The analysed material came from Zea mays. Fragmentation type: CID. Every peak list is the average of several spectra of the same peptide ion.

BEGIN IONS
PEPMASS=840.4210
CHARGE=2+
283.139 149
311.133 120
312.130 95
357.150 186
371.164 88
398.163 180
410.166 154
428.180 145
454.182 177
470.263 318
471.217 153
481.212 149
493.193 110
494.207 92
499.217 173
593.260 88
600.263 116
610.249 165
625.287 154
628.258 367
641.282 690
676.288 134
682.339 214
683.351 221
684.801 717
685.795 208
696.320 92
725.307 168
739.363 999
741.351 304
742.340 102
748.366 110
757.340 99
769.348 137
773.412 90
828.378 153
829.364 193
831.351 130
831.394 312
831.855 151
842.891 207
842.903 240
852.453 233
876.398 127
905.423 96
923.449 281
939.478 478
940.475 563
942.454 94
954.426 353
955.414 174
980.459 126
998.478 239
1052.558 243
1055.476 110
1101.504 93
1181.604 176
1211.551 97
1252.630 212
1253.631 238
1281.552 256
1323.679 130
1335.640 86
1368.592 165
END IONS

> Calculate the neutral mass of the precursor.
It comes to 1678.827 Da, via (m/z − 1.00728) × 2.

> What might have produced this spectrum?
GGGGGAAAELSLGPDPTPR
Assignment confidence: 99%
Also possible: -

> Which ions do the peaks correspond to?
470.263 [y4], 682.339 [y6 +PD], 739.363 [y7 +G], 852.453 [y8 +L], 939.478 [y9 +S], 1052.558 [y10 +L], 1181.604 [y11 +E], 1252.630 [y12 +A], 1323.679 [y13 +A], 357.150 [b6], 428.180 [b7 +A], 499.217 [b8 +A], 628.258 [b9 +E], 741.351 [b10 +L], 828.378 [b11 +S], 998.478 [b13 +LG], 410.166 [b7-H2O], 481.212 [b8-H2O], 610.249 [b9-H2O], 923.449 [b12-H2O], 980.459 [b13-H2O], 600.263 [a9], 831.394 [p-H2O²⁺], 940.475 [y9 iso1], 1253.631 [y12 iso1]

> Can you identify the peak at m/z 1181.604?
m/z 1181.604 corresponds to y11, i.e. the last 11 residues (ELSLGPDPTPR), charge 1+.

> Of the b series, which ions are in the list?
b6, b7, b8, b9, b10, b11 and b13.

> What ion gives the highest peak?
mz=739.363; ion=y7; description=the last 7 residues (GPDPTPR), charge 1+

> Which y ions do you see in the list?
y4, y6, y7, y8, y9, y10, y11, y12 and y13.